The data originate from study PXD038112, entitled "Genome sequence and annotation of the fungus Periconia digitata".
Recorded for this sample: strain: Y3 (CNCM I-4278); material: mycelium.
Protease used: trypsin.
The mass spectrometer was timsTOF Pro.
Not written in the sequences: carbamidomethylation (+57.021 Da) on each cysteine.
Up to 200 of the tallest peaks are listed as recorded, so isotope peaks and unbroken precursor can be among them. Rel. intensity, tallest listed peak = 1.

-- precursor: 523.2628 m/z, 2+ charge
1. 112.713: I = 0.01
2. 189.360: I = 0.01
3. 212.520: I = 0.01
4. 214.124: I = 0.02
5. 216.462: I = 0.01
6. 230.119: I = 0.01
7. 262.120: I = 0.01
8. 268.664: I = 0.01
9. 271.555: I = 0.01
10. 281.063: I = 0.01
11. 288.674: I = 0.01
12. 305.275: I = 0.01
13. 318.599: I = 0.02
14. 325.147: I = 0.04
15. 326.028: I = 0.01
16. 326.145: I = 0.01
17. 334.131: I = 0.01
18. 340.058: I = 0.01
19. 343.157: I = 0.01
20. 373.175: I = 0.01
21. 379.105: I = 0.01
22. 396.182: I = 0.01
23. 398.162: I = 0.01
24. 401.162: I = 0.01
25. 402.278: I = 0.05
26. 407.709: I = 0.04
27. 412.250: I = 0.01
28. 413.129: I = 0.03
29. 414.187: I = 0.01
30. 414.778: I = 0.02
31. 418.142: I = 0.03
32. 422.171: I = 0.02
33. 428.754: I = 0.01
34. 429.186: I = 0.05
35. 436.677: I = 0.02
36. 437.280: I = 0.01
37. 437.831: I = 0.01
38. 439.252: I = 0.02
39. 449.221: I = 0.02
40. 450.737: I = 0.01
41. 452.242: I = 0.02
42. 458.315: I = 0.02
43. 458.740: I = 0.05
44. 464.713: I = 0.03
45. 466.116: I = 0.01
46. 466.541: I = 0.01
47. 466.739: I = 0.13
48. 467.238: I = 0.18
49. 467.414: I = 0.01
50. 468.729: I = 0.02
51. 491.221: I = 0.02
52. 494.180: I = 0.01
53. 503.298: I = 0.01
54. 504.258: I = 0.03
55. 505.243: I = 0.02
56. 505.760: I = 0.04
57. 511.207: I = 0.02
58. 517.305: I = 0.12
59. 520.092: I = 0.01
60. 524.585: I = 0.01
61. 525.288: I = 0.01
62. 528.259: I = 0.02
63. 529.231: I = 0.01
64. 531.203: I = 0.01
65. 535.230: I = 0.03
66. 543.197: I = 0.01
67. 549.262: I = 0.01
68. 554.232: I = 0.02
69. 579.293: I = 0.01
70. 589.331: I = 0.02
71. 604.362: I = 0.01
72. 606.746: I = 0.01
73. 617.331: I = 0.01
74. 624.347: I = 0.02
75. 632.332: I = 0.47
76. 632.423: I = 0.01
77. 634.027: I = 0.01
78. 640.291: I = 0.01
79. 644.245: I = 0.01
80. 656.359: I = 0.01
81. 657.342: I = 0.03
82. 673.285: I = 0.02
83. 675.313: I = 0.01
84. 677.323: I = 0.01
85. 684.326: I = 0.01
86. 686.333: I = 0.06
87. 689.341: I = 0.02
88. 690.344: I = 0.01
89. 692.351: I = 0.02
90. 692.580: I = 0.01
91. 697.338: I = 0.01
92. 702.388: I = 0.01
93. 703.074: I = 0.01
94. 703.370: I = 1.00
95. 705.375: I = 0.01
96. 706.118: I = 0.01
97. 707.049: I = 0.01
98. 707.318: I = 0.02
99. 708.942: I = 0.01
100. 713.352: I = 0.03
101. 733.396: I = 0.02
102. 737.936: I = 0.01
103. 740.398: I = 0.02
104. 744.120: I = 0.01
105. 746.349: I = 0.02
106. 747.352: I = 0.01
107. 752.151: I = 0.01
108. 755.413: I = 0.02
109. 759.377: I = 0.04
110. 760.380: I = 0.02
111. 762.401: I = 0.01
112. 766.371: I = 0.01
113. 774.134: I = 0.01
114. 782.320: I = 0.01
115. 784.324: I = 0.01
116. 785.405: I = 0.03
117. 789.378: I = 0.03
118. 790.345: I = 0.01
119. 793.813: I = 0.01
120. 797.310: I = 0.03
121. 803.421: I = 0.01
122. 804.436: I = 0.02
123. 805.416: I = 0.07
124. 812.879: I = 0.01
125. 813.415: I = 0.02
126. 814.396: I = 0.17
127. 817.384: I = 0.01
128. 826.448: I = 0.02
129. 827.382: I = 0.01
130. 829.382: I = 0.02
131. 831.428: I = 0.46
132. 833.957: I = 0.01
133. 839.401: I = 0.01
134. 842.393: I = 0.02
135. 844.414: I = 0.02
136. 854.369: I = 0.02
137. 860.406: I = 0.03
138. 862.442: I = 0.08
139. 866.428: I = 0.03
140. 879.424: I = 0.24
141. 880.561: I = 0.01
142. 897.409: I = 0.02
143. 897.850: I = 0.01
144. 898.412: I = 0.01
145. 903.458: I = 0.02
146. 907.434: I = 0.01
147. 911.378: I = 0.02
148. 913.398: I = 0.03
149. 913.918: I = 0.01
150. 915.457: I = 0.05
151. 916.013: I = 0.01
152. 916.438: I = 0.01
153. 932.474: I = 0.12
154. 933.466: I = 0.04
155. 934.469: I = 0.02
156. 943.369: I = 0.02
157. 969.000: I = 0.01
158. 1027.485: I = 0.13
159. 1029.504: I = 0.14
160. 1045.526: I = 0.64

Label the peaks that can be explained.
y3+ 402.278 | y4+ 517.305 | y5+ 632.332 | y6+ 703.370 | y7+ 831.428 | y8+ 932.474 | y8++ 466.739 | b3+ 343.157 | b6+ 644.245 | y6-NH3+ 686.333 | y7-H2O+ 813.415 | y7-NH3+ 814.396 | y7-NH3++ 407.709 | y8-NH3+ 915.457 | b3-H2O+ 325.147 | b4-H2O+ 396.182 | b5-H2O+ 511.207 | prec+ 1045.526 | internal ADDV 401.162

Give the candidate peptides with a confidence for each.
#1 [Acetyl]-ATQADDVKR	confident